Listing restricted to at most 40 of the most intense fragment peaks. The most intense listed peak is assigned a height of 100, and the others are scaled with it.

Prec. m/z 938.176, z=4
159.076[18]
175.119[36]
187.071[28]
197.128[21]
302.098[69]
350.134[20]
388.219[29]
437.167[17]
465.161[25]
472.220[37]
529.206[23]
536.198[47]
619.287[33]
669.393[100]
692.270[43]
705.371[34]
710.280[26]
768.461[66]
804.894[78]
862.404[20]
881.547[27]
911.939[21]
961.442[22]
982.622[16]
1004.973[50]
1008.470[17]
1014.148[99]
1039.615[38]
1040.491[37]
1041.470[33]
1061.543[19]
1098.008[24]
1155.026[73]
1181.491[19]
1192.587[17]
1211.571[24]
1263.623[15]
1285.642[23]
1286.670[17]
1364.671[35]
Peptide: MGTEGAYPPYNFINDAGEVDGFERELGDELC(+57.02)KR
Reliability: 0.90
Chemical formula: C162H241N43O56S2
Explained intensity: 50%
Bonds covered: 12 of 32
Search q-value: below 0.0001
Protein's organism: Ruegeria pomeroyi
Measured neutral mass: 3748.675 Da
Peaks accounted for: {"GT internal": 159.076, "y1": 175.119, "PPYN internal": 472.220, "b6-H2O": 529.206, "PPYNF internal": 619.287, "b7-H2O": 692.270, "y5": 705.371, "b7": 710.280, "y13++": 804.894, "y14++": 862.404, "y15++": 911.939, "y17++": 1004.973, "y26+++": 1014.148, "y18++": 1040.491, "y19++": 1098.008, "y20++": 1155.026, "b11": 1181.491, "y21++": 1211.571}
Another precursor seems to contribute: DADYAPVYTDTLSLDMGTIVPAISGPK, 3+, precursor 937.46. Ions: b2 187.071, b3 302.098, y4 388.219, b4 465.161, b5 536.198, y7 669.393, y8 768.461, y9 881.547, y11 1039.615

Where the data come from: The study covers Alteromonas macleodii and Ruegeria pomeroyi DSS-3. Sample details: strain: DSS-3; material: cells; medium: glucose + acetate. Peptides were generated by digestion with trypsin. Run on Orbitrap Fusion.